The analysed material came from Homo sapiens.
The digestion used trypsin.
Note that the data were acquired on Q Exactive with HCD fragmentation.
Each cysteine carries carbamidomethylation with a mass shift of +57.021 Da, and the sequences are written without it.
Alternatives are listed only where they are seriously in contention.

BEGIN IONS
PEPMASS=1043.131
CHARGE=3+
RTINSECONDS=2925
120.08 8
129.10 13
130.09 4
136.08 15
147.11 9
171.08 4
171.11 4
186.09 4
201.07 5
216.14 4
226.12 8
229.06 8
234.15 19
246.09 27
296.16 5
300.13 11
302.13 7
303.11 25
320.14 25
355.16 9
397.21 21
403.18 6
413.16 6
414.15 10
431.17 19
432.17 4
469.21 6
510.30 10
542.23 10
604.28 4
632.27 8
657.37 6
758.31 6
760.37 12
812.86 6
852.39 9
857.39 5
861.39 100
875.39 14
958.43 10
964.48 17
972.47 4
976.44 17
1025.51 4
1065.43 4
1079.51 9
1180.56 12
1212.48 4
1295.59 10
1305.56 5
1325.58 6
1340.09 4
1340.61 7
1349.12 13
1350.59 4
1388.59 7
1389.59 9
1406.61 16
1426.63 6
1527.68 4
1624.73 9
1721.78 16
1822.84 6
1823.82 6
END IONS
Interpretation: MNGQPQEN(deam)YKNTPPTMDTDGSYFLYSK [55%]; alternatively MNGQPQ(deam)ENYKNTPPTMDTDGSYFLYSK [20%]; alternatively MNGQPQENYKN(deam)TPPTMDTDGSYFLYSK [15%]
The peaks do not settle the modification site.
Fragment assignments under the best match:
861.39  y15^2
246.09  b2
303.11  b3
397.21  y3
234.15  y2
431.17  b4
964.48  y8
1406.61  b12
1721.78  y15
136.08  Imm-Y
129.10  y1-H2O
1349.12  y23^2
1180.56  y10
300.13  internal-NGQ
542.23  internal-PPTMD
1295.59  y11
510.30  y4
414.15  b4-NH3
1079.51  y9
852.39  y15-H2O^2
355.16  internal-PQE
147.11  y1
1389.59  b12-NH3
1624.73  y14
120.08  Imm-F
226.12  internal-QP
229.06  b2-NH3
1388.59  b12-H2O
1426.63  y12
413.16  b4-H2O
1822.84  y16
403.18  a4
812.86  y14^2
1305.56  b11
296.16  internal-TPP
1527.68  y13
216.14  y2-H2O
130.09  y1-NH3
186.09  internal-GQ